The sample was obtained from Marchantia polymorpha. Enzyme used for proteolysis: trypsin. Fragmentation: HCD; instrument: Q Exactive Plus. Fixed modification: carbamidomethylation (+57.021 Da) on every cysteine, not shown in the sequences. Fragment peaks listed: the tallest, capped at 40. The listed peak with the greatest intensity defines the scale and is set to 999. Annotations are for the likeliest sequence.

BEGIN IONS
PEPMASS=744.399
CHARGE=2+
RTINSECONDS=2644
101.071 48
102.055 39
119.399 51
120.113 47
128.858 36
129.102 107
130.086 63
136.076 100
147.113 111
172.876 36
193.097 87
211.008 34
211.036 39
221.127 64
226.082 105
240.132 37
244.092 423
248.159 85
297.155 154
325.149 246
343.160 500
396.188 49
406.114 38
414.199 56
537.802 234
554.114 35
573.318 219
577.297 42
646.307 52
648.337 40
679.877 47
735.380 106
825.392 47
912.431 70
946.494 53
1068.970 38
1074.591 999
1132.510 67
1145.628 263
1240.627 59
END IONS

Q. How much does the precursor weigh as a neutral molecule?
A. 1486.783 Da; that is (m/z − 1.00728) times 2.

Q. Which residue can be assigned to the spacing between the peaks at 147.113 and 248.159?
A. It works out to 101.046, which fits threonine (T) (residue mass 101.048).

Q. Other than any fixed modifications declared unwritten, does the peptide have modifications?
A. Nope.

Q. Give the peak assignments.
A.
147.113,y1 +K
248.159,y2 +T
1074.591,y9
537.802,y9 2+
1145.628,y10 +A
573.318,y10 2+
679.877,y12 2+ +NV
244.092,b2 +EN
343.160,b3 +V
414.199,b4 +A
1240.627,b11
129.102,y1-H2O
130.086,y1-NH3
226.082,b2-H2O
325.149,b3-H2O
396.188,b4-H2O
102.055,a1
136.076,imm. Y

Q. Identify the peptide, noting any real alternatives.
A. ENVAPYERPALTK
Match probability: 0.99

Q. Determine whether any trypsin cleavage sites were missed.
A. No site was missed.

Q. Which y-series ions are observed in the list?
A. y1, y2, y9, y10 and y12.